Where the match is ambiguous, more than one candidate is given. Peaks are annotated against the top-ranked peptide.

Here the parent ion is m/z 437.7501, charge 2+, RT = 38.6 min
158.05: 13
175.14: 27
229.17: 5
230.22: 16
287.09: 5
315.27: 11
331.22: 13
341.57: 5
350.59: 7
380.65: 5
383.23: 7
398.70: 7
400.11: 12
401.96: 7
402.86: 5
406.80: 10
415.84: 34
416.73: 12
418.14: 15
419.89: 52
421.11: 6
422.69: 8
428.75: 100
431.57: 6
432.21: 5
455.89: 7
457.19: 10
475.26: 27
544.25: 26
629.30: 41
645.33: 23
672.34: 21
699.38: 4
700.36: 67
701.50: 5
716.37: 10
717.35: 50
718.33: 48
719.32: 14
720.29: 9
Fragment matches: y1 175.14, y6 544.25, b1 331.22, b2 418.14, b3 475.26, b5 629.30, b6 700.36, y1-NH3 158.05, y4-NH3 383.23, a6 672.34, y4 or b2-H2O 400.11, y5 or b3-H2O 457.19, parent-H2O++ 428.75, b6 isotope 701.50
Best candidate: [TMT6plex]-TSGPGAR
Chance of being right: 98%
Other contenders: n/a
PTMs: a TMT 6/10/11-plex tag on the N-terminus
Elemental formula: C33[13C]4H64N11[15N]O12
Monoisotopic mass: 873.4871 Da
Share of listed intensity explained: 51%
Bond coverage: 5 of 6
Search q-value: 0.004
Stretches of unproven order: P4-G5

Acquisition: The sample comes from Rattus norvegicus. Proteolytic enzyme: trypsin. Instrument: Orbitrap Fusion Lumos, CID. Fragment masses are of low resolution, good to about 0.5 m/z.